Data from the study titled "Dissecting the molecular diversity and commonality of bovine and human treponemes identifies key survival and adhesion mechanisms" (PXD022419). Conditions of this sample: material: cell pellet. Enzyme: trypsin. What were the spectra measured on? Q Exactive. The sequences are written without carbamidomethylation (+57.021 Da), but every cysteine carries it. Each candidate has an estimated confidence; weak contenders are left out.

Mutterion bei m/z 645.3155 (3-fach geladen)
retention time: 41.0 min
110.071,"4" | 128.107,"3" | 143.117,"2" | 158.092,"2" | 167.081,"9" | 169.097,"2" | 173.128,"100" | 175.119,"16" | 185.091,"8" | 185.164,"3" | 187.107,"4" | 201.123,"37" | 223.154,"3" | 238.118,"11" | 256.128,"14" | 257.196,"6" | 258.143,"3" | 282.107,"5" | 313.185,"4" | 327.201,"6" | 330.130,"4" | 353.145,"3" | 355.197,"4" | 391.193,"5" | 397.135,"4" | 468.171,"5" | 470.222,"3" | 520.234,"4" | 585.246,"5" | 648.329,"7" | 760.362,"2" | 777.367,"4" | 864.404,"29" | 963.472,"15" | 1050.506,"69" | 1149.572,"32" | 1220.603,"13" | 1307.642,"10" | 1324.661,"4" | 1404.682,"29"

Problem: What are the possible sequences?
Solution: SLVDDPSAVSVSEKETDR - 0.99

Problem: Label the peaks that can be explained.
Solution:
ion	m/z
y1-NH3	158.092
internal-PS-H2O	167.081
internal-VS-H2O	169.097
a2	173.128
y1	175.119
internal-PS	185.091
internal-VS	187.107
b2	201.123
internal-PSA-H2O	238.118
internal-PSA	256.128
internal-EK	258.143
internal-VDD	330.130
internal-PSAV	355.197
y3	391.193
y4	520.234
y5	648.329
y14(2+)	760.362
y6	777.367
y7	864.404
y8	963.472
y9	1050.506
y10	1149.572
y11	1220.603
y12	1307.642
y13	1404.682

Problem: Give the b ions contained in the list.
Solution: b2.